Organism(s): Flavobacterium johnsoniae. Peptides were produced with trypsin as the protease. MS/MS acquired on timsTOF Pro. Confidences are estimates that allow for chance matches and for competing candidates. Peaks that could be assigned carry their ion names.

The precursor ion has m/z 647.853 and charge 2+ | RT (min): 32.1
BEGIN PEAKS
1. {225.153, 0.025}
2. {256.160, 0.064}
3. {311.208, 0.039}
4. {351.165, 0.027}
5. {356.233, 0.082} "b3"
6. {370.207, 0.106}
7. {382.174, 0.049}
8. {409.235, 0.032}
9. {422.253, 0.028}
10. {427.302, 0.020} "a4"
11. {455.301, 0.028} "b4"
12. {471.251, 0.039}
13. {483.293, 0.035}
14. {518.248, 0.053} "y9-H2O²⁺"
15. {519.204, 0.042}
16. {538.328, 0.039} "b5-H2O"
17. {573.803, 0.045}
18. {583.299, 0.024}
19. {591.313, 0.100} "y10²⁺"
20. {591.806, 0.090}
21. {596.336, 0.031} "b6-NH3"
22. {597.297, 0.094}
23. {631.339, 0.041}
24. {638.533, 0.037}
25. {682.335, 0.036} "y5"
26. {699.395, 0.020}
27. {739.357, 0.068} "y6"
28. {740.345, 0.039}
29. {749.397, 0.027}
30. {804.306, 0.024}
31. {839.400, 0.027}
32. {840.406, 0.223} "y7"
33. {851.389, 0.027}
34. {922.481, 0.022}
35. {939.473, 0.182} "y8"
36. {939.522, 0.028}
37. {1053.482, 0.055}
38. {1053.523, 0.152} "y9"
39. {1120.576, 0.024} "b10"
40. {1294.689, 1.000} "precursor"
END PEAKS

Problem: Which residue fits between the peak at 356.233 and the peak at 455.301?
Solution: The spacing comes out at 99.068. That corresponds to valine (V), residue mass 99.068.

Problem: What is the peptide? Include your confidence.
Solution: LKNVTGTC[Carbamidomethyl]VFR [secure]

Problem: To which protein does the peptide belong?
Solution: SprB (sprB, A1E5U5), residues 255 to 265.

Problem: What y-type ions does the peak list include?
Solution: y5, y6, y7, y8, y9 and y10.